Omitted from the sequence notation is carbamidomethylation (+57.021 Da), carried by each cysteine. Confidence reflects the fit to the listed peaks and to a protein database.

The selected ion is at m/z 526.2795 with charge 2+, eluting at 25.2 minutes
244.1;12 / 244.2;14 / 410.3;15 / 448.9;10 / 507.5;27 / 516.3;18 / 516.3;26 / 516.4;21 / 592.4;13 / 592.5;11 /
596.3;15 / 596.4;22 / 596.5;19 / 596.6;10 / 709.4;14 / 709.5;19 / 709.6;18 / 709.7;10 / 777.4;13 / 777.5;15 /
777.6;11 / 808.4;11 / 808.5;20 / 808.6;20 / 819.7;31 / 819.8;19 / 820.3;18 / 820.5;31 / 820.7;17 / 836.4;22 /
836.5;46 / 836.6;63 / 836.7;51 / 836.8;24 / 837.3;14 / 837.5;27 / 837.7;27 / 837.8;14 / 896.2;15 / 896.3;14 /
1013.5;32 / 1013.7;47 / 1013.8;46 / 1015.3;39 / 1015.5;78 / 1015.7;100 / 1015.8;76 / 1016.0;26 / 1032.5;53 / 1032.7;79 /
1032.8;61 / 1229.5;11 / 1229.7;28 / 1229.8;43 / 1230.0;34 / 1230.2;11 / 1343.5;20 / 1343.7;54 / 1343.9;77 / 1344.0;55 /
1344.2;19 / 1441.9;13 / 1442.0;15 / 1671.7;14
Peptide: VDQINTHPK [about even]
Peak annotations: {"y2": 244.2, "y5": 596.4, "y6": 709.5, "b7": 808.6, "y7-17": 820.3}

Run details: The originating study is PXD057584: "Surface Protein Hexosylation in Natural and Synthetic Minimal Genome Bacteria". The study covers Mycoplasmoides genitalium G37 and Mycoplasma mycoides subsp. capri str. GM12. The study tests whether the surface protein hexosylation system, which uses hexoses cleaved from exogenous oligosaccharides, is conserved in minimal-genome mycoplasmas, including the synthetic minimal bacterium JCVI-Syn3A. Membrane-enriched proteins were digested and analysed by LC-MS/MS to find hexosylated peptides and sites. Stationary-phase cells grown in SP4 with maltose, PBS-washed, osmotically lysed, membranes pelleted at 36,000 x g; Rapigest, reduction/alkylation, trypsin/Lys-C digest, C18 cleanup; nanoLC C18 on Orbitrap Velos Pro, top-18 CID DDA. The sample: strain: JCVI-Syn3A; material: membrane-enriched cell fraction; genotype: synthetic minimal genome; medium: SP4 medium with 3 mg/mL maltose; time: stationary phase; extract: trypsin/Lys-C digest, C18 cleanup. Protein cleavage by trypsin. MS used: LTQ Orbitrap Velos Pro. The fragment scans are low resolution (about ±0.5 m/z).